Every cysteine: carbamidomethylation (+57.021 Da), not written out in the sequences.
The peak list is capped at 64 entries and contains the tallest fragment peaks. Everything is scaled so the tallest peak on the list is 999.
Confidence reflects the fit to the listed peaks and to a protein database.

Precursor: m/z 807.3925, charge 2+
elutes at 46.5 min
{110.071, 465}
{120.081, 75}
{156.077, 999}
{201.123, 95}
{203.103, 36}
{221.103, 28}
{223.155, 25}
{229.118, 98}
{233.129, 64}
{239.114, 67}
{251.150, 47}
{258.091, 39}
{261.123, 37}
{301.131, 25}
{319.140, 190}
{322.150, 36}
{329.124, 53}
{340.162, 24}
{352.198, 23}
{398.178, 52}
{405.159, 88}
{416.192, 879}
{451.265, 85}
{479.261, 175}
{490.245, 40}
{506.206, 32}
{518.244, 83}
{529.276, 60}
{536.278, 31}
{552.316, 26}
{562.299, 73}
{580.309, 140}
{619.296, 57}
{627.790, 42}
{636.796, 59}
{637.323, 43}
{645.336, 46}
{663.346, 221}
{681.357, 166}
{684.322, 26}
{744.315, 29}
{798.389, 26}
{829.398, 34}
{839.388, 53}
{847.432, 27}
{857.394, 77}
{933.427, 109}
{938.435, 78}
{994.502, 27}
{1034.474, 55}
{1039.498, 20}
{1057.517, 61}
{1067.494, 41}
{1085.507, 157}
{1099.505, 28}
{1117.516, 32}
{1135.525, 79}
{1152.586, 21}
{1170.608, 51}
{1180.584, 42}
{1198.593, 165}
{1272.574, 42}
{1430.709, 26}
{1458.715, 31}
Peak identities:
- 156.077: y1 +H
- 319.140: y2 +Y
- 416.192: y3 +P
- 529.276: y4 +I
- 933.427: y7 +PCF
- 1034.474: y8 +T
- 1135.525: y9 +T
- 1272.574: y10 +H
- 636.796: y10^2+
- 229.118: b2 +DL
- 479.261: b4 +LH
- 580.309: b5 +T
- 681.357: b6 +T
- 938.435: b8 +PC
- 1085.507: b9 +F
- 1198.593: b10 +I
- 1458.715: b12 +PY
- 301.131: y2-H2O
- 1117.516: y9-H2O
- 627.790: y10-H2O^2+
- 562.299: b5-H2O
- 663.346: b6-H2O
- 1067.494: b9-H2O
- 1180.584: b10-H2O
- 201.123: a2
- 451.265: a4
- 552.316: a5
- 1057.517: a9
- 1430.709: a12
- 798.389: precursor-H2O^2+
- 203.103: TT internal
- 221.103: HT-H2O internal
- 223.155: LH-CO internal
- 233.129: PY-CO internal
- 239.114: HT internal
- 251.150: LH internal
- 258.091: PC internal
- 261.123: PY internal
- 322.150: HTT-H2O internal
- 340.162: HTT internal
- 352.198: LHT internal
- 405.159: PCF internal
- 506.206: TPCF internal
- 518.244: PCFI internal
- 110.071: imm(H)
- 120.081: imm(F)
Ranked matches: {"DLLHTTPCFIPYH": "99%"}
Modified residues: only the fixed ones | Elemental formula: C75H108N18O20S | Calculated monoisotopic mass: 1612.7708 Da | Precursor error: -0.2 ppm | Intensity explained: 88%

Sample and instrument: Conditions of this sample: run type: standard. MS2 fragmentation method: HCD. Sample: chemically synthesised peptides.